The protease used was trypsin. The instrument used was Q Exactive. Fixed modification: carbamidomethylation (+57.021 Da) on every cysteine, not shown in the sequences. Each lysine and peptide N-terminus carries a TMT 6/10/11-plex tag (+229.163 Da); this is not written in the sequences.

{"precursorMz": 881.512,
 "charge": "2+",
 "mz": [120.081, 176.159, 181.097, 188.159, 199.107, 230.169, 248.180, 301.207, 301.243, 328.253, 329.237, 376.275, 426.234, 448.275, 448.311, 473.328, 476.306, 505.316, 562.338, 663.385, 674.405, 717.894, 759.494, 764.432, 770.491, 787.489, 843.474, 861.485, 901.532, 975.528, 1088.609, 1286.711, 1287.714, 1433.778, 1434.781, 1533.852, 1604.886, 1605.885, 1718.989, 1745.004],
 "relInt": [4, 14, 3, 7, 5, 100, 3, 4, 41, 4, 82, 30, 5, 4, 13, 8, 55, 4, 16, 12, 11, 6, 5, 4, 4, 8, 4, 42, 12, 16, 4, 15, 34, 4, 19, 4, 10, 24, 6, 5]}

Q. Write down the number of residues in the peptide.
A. Length: 12 residues.

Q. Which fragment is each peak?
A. 376.28 -> y1 +K, 505.32 -> y2 +E, 562.34 -> y3 +G, 663.39 -> y4 +T, 764.43 -> y5 +T, 861.49 -> y6 +P, 975.53 -> y7 +N, 1088.61 -> y8 +I, 1286.71 -> y10 +PT, 1433.78 -> y11 +F, 329.24 -> b1 +V, 476.31 -> b2 +F, 674.41 -> b4 +PT, 787.49 -> b5 +I, 901.53 -> b6 +N, 843.47 -> y6-H2O, 301.24 -> a1, 448.31 -> a2, 759.49 -> a5, 181.10 -> PT-H2O internal, 199.11 -> PT internal, 426.23 -> PTIN internal, 120.08 -> imm(F), 230.17 -> cleaved tag

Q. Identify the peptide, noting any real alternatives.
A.
1. VFPTINPTTGEK	near certain

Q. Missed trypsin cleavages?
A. Missed cleavages: none.

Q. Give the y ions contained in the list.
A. y1, y2, y3, y4, y5, y6, y7, y8, y10 and y11.